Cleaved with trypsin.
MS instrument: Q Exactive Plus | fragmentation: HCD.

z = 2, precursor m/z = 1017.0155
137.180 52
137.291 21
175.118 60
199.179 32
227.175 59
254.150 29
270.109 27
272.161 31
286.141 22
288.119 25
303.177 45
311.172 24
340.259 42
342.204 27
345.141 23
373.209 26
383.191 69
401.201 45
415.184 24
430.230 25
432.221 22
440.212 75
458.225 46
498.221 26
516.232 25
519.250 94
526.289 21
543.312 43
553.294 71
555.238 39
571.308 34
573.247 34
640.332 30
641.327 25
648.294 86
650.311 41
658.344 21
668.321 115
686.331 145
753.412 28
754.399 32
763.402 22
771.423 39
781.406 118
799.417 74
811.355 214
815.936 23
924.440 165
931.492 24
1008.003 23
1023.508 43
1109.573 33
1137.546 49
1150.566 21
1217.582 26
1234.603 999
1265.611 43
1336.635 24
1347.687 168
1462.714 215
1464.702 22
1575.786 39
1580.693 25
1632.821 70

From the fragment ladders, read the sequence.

Precursor (2+) at m/z 1017.0155: neutral mass 2032.016 Da.

The y ladder begins at 19.018 (water plus a proton) and is read from the C-terminus:
y1 175.118: +156.100 = R
y2 303.177: +128.059 = Q
y3 432.221: +129.044 = E
y4 519.250: +87.029 = S
y5 648.294: +129.044 = E
y6 811.355: +163.061 = Y
y7 924.440: +113.085 = L/I
y8 1023.508: +99.068 = V
y9 1137.546: +114.038 = N
y10 1234.603: +97.057 = P
y11 1347.687: +113.084 = L/I
y12 1462.714: +115.027 = D
y13 1575.786: +113.072 = L/I
y14 1632.821: +57.035 = G
Subtract the last y ion from the whole peptide (MH+): 400.20 = residues not identified by this step

Reading from the N-terminal end, the b series starts at a proton (1.007):
b 272.161: +271.154 = residues not identified by this step
b 401.201: +129.040 = E
b 458.225: +57.024 = G
b 571.308: +113.083 = L/I
b 686.331: +115.023 = D
b 799.417: +113.086 = L/I
b 1109.573: +310.156 = residues not identified by this step

These singly charged ions give only part of the sequence: [271.154]EGLDLPNVLYESEQR. Any L could be I.

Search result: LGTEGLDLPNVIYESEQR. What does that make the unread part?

LGT weighs 271.153, for the gap of 271.154.
Whole peptide: calculated 2032.011 Da, measured 2032.016.

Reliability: near certain, 99%
Peak annotations: 175.118 -> y_1 | 254.150 -> b_3-H2O | 270.109 -> internal-GTE-H2O | 272.161 -> b_3 | 286.141 -> internal-GLD | 288.119 -> internal-GTE | 303.177 -> y_2 | 311.172 -> internal-PNV | 342.204 -> internal-LDL | 345.141 -> internal-SEQ | 373.209 -> a_4 | 383.191 -> b_4-H2O | 401.201 -> b_4 | 415.184 -> internal-EGLD | 430.230 -> a_5 | 432.221 -> y_3 | 440.212 -> b_5-H2O | 458.225 -> b_5 | 519.250 -> y_4 | 543.312 -> a_6 | 553.294 -> b_6-H2O | 571.308 -> b_6 | 648.294 -> y_5 | 668.321 -> b_7-H2O | 686.331 -> b_7 | 771.423 -> a_8 | 781.406 -> b_8-H2O | 799.417 -> b_8 | 811.355 -> y_6 | 924.440 -> y_7 | 1008.003 -> p-H2O^2 | 1023.508 -> y_8 | 1109.573 -> b_11 | 1137.546 -> y_9 | 1217.582 -> y_10-NH3 | 1234.603 -> y_10 | 1347.687 -> y_11 | 1462.714 -> y_12 | 1575.786 -> y_13 | 1632.821 -> y_14